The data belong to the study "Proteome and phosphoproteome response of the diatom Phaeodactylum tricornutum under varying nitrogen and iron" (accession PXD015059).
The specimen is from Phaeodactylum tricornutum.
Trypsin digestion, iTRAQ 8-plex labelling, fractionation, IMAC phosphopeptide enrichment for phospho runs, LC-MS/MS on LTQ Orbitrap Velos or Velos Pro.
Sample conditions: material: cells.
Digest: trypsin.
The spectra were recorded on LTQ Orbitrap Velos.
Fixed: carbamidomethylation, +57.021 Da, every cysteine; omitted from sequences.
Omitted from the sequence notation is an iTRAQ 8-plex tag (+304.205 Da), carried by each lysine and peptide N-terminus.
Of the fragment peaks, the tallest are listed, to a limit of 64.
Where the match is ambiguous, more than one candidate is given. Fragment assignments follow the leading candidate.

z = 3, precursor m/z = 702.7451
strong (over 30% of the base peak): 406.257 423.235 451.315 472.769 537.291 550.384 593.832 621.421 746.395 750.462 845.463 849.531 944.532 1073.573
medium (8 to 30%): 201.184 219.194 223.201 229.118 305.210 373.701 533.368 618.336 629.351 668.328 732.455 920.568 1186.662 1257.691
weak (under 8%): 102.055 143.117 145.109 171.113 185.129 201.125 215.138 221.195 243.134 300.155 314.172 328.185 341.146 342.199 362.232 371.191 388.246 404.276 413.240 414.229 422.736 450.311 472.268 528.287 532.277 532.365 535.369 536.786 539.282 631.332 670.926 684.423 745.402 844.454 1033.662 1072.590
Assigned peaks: 451.315 y1 +K, 550.384 y2 +V, 621.421 y3 +A, 750.462 y4 +E, 849.531 y5 +V, 920.568 y6 +A, 406.257 b1 +T, 618.336 b3 +PD, 746.395 b4 +Q, 845.463 b5 +V, 944.532 b6 +V, 1073.573 b7 +E, 1186.662 b8 +I, 1257.691 b9 +A, 732.455 y4-H2O, 143.117 internal-AV-CO, 171.113 internal-AV, 185.129 internal-IA, 215.138 internal-EI-CO, 229.118 internal-VE, 243.134 internal-EI, 300.155 internal-AVE, 314.172 internal-EIA, 328.185 internal-VVE, 341.146 internal-PDQ, 342.199 internal-VEI, 371.191 internal-AVEA, 413.240 internal-VEIA, 539.282 internal-PDQVV, 102.055 immonium E, 305.210 tag ion
Ranking:
1) TPDQVVEIAVEAVK (99%)
PTMs: only the fixed ones; Formula: C80[13C]14H160N22[15N]2O29; Monoisotopic mass: 2105.2193 Da; Explained intensity: 65%; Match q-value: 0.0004; Protein's organism: Phaeodactylum tricornutum; Neutral mass: 2105.213 Da; Residues whose order the peaks leave open: P2-D3